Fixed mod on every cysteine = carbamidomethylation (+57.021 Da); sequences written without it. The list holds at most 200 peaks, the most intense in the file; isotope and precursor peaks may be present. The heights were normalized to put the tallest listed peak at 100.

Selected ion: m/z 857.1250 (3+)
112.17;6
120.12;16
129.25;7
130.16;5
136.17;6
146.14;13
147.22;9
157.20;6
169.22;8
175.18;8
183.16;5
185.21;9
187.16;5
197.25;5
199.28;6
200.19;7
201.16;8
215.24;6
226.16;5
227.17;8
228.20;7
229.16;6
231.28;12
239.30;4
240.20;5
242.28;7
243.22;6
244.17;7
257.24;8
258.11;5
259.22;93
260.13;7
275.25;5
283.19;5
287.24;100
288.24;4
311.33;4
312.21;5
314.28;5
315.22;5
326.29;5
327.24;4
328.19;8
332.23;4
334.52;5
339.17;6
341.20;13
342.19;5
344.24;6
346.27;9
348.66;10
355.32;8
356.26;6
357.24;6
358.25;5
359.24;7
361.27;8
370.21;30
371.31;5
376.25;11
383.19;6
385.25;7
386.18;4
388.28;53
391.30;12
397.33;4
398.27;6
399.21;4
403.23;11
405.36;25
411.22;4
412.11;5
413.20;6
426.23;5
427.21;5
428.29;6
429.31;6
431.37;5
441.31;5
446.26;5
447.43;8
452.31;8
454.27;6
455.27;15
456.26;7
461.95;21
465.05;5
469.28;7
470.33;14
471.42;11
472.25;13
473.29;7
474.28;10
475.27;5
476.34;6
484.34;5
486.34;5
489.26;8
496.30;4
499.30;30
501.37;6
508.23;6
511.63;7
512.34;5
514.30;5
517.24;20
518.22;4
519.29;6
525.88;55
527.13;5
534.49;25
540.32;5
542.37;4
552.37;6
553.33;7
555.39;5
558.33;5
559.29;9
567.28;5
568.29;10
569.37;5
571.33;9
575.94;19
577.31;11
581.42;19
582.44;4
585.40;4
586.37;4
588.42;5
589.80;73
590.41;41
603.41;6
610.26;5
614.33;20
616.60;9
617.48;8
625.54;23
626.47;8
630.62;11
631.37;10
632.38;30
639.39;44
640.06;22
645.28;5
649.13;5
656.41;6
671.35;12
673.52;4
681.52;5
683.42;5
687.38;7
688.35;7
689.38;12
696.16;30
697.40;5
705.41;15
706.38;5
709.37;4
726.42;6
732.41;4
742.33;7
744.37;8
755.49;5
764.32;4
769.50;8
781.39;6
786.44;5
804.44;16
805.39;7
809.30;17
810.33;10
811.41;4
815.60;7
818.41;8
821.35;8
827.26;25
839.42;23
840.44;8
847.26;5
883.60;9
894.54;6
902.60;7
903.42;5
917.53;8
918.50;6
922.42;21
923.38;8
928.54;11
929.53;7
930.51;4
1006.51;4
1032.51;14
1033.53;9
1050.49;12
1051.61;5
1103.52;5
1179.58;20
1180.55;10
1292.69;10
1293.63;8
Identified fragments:
120.12: imm(F)
348.66: b6²⁺
361.27: y3
405.36: b7²⁺
461.95: b8²⁺
525.88: b9²⁺
559.29: b5 or y5-H2O
577.31: y5
589.80: b10²⁺
639.39: b11²⁺
696.16: b6 or b12²⁺
705.41: y6
706.38: y6 M+1
769.50: b13²⁺
804.44: y7
805.39: y7 M+1
809.30: b7
810.33: b7 M+1
827.26: b14²⁺
883.60: b15²⁺
917.53: y8
918.50: y8 M+1
922.42: b8
923.38: b8 M+1
1032.51: y9
1033.53: y9 M+1
1050.49: b9
1051.61: b9 M+1
1179.58: y10
1180.55: y10 M+1
1292.69: y11
1293.63: y11 M+1
Proposed sequence: ATDRDHLLQQVLFDLVQTDTIK
How sure: 99%
Elemental formula: C113H185N31O37; Calculated monoisotopic mass: 2568.3548 Da; Error: -0.6 ppm; Cleavages seen: 13 of 21; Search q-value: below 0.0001; Residues whose order the peaks leave open: A1-H6, T18-D19, T20-K22

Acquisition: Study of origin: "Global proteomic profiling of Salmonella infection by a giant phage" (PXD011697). enzyme=trypsin. What were the spectra measured on? Orbitrap Fusion Lumos. Expect fragment mass errors of up to 0.5 m/z.